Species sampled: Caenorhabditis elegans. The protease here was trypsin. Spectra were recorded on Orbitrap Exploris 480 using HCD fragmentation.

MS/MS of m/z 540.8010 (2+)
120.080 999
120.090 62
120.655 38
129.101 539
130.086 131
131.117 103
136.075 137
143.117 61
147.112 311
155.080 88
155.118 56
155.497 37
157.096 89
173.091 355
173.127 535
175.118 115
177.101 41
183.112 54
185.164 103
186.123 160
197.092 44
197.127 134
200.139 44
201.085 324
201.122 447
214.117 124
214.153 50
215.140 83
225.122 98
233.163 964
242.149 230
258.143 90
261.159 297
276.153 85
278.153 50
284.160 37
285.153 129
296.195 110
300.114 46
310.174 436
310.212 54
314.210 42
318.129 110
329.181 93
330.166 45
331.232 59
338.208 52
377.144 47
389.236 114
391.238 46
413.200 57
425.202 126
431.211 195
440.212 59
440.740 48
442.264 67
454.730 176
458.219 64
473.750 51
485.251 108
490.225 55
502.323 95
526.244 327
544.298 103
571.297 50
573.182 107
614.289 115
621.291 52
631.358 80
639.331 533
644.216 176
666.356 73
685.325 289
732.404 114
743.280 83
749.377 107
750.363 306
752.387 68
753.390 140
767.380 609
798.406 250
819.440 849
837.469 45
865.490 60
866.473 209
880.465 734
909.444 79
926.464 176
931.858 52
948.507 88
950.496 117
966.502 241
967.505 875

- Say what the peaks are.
  129.101 is y1-H2O; 130.086 is y1-NH3; 136.075 is imm(Y); 147.112 is y1; 173.127 is a2; 183.112 is b2-H2O; 201.122 is b2; 296.195 is b3-H2O; 310.174 is y2; 314.210 is b3; 329.181 is internal SLQ; 330.166 is internal LTD; 425.202 is y3; 440.740 is y7^2; 442.264 is b4; 458.219 is internal QLTD; 526.244 is y4; 639.331 is y5; 749.377 is y6-H2O; 750.363 is y6-NH3; 767.380 is y6; 880.465 is y7; 967.505 is y8

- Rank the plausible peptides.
  LSLQLTDYK - firm, 99%

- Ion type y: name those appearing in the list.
  y1, y2, y3, y4, y5, y6, y7 and y8.